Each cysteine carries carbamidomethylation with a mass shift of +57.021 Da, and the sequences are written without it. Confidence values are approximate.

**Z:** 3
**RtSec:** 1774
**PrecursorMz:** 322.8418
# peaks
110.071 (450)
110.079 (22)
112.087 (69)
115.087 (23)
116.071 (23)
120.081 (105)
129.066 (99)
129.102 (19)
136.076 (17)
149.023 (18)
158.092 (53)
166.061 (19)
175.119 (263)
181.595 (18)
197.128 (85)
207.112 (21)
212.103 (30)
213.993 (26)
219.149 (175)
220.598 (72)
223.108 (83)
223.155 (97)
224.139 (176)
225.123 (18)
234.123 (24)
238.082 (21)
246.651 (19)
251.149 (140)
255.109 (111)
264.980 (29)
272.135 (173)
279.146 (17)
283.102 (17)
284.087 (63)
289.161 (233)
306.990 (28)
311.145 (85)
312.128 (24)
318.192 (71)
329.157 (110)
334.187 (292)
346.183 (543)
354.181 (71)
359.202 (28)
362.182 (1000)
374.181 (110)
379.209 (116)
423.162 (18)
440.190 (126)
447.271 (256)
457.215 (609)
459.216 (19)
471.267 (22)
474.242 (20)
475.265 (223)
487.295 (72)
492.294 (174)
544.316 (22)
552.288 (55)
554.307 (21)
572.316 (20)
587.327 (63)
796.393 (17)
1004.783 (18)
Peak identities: y1 +R = 175.119; y2 +N = 289.161; y3 +G = 346.183; y4 +Q = 474.242; y5 +I = 587.327; y1-17 = 158.092; y2-17 = 272.135; y3-17 = 329.157; y4-17 = 457.215; y6-17^2 = 354.181; b2-18 = 225.123; b3-18 = 362.182; b3-18^2 = 181.595; b4-18 = 475.265; internal LH-28 = 223.155; internal LH = 251.149; internal HIQ = 379.209; internal LHIQ = 492.294; Imm-H = 110.071; Imm-R-17 = 112.087
Possible identities: {"ELHIQGNR": "99%"}
Modifications: none
Theoretical neutral mass: 965.5043 Da
Precursor error: -0.7 ppm
Protein match: Ras suppressor protein 1 (RSU1, Q15404)
Species: Homo sapiens
Order taken from the database: E1-H3

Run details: The biological source of the sample is Homo sapiens. Protein digestion was performed with trypsin. Note that fragmentation was by HCD.